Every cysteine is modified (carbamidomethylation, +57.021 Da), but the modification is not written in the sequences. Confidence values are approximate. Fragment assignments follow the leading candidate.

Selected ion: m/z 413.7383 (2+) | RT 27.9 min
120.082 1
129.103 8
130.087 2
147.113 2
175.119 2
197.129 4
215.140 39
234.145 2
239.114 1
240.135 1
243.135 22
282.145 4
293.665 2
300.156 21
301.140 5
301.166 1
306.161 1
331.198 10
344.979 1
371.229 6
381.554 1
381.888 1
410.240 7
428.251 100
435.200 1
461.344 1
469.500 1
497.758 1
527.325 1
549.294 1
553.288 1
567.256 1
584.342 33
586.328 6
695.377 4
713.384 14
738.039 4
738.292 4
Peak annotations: 147.113 -> y1 +K | 234.145 -> y2 +S | 331.198 -> y3 +P | 428.251 -> y4 +P | 527.325 -> y5 +V | 584.342 -> y6 +G | 713.384 -> y7 +E | 243.135 -> b2 +LE | 300.156 -> b3 +G | 129.103 -> y1-H2O | 130.087 -> y1-NH3 | 410.240 -> y4-H2O | 695.377 -> y7-H2O | 282.145 -> b3-H2O | 215.140 -> a2 | 197.129 -> int. VP
Candidate: LEGVPPSK
Estimated confidence: 0.99
Chemical formula: C37H63N9O12
Precursor error: +2.9 ppm
Intensity explained: 85%
Bond coverage: 7 of 7
Organism: Homo sapiens

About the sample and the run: In terms of species, the sample is from Homo sapiens. Peptides were fragmented with HCD.